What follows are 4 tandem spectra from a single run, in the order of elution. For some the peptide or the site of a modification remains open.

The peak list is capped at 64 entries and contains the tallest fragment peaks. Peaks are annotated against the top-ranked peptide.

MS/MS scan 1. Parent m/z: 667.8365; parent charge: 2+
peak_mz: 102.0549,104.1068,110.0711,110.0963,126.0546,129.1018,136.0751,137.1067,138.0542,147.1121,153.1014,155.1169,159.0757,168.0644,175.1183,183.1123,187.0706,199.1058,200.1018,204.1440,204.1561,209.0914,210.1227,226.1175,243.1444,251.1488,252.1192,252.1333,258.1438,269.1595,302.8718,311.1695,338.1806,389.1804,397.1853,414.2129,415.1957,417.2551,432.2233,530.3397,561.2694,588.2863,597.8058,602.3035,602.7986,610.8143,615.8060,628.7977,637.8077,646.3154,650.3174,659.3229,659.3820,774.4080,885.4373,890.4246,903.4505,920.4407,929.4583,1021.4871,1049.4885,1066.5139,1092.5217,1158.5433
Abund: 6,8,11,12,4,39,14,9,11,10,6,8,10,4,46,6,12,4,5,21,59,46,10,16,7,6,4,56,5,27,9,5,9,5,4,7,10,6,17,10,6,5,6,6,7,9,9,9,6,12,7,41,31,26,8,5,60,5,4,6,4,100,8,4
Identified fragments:
ion	m/z
y1	175.1183
y3	417.2551
y4	530.3397
y5	659.3820
y6	774.4080
y7	903.4505
y8	1066.5139
y9^2+	597.8058
b2	269.1595
b3	432.2233
b4	561.2694
y7-H2O	885.4373
y8-NH3	1049.4885
b2-H2O	251.1488
b2-NH3	252.1333
b3-H2O	414.2129
b3-NH3	415.1957
p-NH3^2+	659.3229
internal-NK	243.1444
immonium E	102.0549
immonium Y	136.0751
Top hit: [Delta:H(2)C(2)]-NKYEDEINKR
Reliability: 85%
Other possibilities: other, probability 15%

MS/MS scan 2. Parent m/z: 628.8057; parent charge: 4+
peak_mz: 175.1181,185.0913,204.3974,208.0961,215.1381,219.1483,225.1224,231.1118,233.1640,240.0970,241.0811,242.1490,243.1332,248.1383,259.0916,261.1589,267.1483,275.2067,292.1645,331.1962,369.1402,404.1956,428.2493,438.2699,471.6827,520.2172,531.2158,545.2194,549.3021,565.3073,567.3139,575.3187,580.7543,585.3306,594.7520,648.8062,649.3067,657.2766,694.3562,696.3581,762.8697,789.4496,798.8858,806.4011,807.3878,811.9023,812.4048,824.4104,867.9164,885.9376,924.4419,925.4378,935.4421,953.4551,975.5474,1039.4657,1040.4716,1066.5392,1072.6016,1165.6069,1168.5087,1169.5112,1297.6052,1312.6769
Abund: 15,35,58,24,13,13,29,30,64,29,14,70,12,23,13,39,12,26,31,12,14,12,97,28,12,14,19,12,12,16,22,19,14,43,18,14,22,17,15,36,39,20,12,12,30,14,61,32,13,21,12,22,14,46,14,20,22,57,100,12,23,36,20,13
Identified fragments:
ion	m/z
y2	275.2067
y3	438.2699
y4	567.3139
y5	696.3581
y6	824.4104
y7	953.4551
y8	1066.5392
y9	1165.6069
y10	1312.6769
y12^2+	798.8858
y14^2+	924.4419
b2	242.1490
y4-H2O	549.3021
y6-H2O	806.4011
y6-NH3	807.3878
y6-NH3^2+	404.1956
y7-H2O	935.4421
b2-NH3	225.1224
Top hit: LQQFFNHHM[Oxidation]FVLEQEEYKK isolated at M+1
Reliability: 45%
Other possibilities: LQQ[Deamidated]FFNHHM[Oxidation]FVLEQEEYKK, probability 35%; LQQFFN[Deamidated]HHM[Oxidation]FVLEQEEYKK, probability 10%; other, probability 10%

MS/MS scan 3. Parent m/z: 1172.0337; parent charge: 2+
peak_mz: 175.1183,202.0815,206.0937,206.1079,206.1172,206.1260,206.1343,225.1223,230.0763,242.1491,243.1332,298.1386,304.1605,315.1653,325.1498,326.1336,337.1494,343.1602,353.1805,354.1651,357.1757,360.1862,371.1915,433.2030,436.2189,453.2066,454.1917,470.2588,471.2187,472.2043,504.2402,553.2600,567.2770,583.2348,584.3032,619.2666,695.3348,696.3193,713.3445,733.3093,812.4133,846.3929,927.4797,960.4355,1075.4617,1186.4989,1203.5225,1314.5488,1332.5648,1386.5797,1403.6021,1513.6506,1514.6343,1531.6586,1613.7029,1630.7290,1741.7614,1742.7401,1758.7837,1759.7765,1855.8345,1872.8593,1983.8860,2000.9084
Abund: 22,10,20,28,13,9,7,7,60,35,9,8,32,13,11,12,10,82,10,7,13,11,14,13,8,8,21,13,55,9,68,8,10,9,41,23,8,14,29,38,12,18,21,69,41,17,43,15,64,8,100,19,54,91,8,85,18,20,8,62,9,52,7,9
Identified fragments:
ion	m/z
y1	175.1183
y2	304.1605
y3	433.2030
y4	504.2402
y5	619.2666
y6	733.3093
y7	846.3929
y8	960.4355
y9	1075.4617
y10	1203.5225
y11	1332.5648
y12	1403.6021
y13	1531.6586
y14	1630.7290
y15	1759.7765
y16	1872.8593
y17	2000.9084
b2	230.0763
b3	343.1602
b4	471.2187
b5	584.3032
b6	713.3445
b7	812.4133
y10-NH3	1186.4989
y11-H2O	1314.5488
y12-NH3	1386.5797
y13-H2O	1513.6506
y13-NH3	1514.6343
y14-NH3	1613.7029
y15-H2O	1741.7614
y15-NH3	1742.7401
y16-NH3	1855.8345
y17-NH3	1983.8860
b3-H2O	325.1498
b3-NH3	326.1336
b4-H2O	453.2066
b4-NH3	454.1917
b5-NH3	567.2770
b6-H2O	695.3348
b6-NH3	696.3193
a2	202.0815
a3	315.1653
internal-LQ	242.1491
internal-LQ[Deamidated]	243.1332
internal-DLQ	357.1757
internal-QLQ[Deamidated]	371.1915
internal-DLQL	470.2588
Top hit: NDLQLQ[Deamidated]VQAEQDNLNDAEER
Reliability: 99%

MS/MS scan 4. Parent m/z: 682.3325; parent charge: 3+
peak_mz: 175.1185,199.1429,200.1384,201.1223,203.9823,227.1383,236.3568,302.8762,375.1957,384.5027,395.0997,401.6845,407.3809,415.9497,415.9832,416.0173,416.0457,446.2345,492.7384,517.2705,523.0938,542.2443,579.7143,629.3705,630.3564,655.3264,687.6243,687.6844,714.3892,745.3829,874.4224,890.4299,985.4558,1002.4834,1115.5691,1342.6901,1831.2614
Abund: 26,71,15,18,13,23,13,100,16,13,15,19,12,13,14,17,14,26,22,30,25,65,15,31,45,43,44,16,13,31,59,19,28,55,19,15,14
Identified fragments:
ion	m/z
y1	175.1185
y3	375.1957
y4	446.2345
y5	517.2705
y6	630.3564
y7	745.3829
y8	874.4224
y9	1002.4834
y10	1115.5691
b2	227.1383
b5	542.2443
b6	655.3264
y9-NH3	985.4558
y9-H2O^2+	492.7384
a2	199.1429
Top hit: [Delta:H(2)C(2)]-SLEADLM[Oxidation]QLQEDLAAAER
Reliability: 80%
Other possibilities: other, probability 20%

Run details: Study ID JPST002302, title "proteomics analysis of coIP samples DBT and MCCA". Sample species: Mus musculus. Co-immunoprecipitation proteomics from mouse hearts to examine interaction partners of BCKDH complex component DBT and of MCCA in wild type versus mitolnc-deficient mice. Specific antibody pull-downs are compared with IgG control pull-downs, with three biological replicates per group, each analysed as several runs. Sample conditions: genotype: wild type; treatment: anti-MCCA antibody pull-down. The sample was digested using trypsin. Instrument and fragmentation method: Q Exactive, HCD.